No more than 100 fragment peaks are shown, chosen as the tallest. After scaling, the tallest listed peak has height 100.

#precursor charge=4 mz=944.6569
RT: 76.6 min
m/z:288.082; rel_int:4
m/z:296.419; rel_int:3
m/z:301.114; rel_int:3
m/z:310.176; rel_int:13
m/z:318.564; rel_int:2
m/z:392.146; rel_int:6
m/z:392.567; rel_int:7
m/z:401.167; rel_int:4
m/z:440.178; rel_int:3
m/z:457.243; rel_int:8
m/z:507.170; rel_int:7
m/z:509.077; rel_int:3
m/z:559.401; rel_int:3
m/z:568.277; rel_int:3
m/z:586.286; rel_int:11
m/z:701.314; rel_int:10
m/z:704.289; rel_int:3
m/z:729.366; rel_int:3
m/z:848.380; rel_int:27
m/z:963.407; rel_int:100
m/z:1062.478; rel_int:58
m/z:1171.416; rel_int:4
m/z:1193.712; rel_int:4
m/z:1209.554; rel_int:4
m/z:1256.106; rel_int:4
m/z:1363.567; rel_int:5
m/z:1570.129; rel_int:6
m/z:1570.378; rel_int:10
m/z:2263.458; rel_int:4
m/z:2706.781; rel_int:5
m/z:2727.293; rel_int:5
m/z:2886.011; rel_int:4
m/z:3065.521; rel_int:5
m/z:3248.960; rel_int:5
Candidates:
- GLGDDLTEEEIDDM(+15.99)IRDTDTDGSGFVDFDEFYK | probable
Calculated mass: 3774.5891 Da; Precursor error: +2.5 ppm; Cleavages seen: 8 of 32; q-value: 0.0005
Peak assignments: int. GDD = 288.08, y2 = 310.18, int. FDE = 392.15, int. LGDD = 401.17, b5-H2O = 440.18, y3 = 457.24, int. DFDE = 507.17, y4-H2O = 568.28, y4 = 586.29, y5 = 701.31, y6 = 848.38, y7 = 963.41, y8 = 1062.48, y9 = 1209.55

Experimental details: The sample was obtained from Schistosoma mansoni. Sample details: material: esophageal fragment; time: adult, 45 days after mouse infection. Digestion enzyme: trypsin.